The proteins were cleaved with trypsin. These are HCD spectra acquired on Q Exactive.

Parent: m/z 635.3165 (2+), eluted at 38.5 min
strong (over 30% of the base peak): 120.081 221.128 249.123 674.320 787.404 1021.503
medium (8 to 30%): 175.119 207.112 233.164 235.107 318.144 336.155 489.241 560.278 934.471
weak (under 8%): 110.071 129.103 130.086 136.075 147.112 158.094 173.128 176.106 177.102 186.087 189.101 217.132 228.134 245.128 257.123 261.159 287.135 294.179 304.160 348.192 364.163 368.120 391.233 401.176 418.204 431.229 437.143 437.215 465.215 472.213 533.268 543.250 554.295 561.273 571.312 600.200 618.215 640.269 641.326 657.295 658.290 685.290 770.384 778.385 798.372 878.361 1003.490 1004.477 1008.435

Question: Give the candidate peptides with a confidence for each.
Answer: TFSFINAANER
Est. probability: 0.99

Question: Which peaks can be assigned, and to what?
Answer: {"Imm-F": 120.081, "y1-NH3": 158.094, "y1": 175.119, "internal NA": 186.087, "internal FS-CO": 207.112, "a2": 221.128, "internal IN": 228.134, "internal FI-CO": 233.164, "internal FS": 235.107, "b2": 249.123, "internal NAA": 257.123, "internal FI": 261.159, "y2-NH3": 287.135, "y2": 304.160, "b3-H2O": 318.144, "b3": 336.155, "internal SFI": 348.192, "y3-NH3": 401.176, "y3": 418.204, "b4-H2O": 465.215, "y4-NH3": 472.213, "y4": 489.241, "y5-NH3": 543.250, "y5": 560.278, "y6-NH3": 657.295, "y6": 674.320, "y7-NH3": 770.384, "y7": 787.404, "y8": 934.471, "y9-H2O": 1003.490, "y9-NH3": 1004.477, "y9": 1021.503}

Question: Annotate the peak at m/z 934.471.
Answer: Assignment for m/z 934.471: y8, i.e. the last 8 residues (FINAANER), charge 1+.

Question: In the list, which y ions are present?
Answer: y1, y2, y3, y4, y5, y6, y7, y8 and y9.

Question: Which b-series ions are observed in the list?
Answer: b2 and b3.

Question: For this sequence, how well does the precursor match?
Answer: We calculate m/z 635.3148, so the error is +2.8 ppm.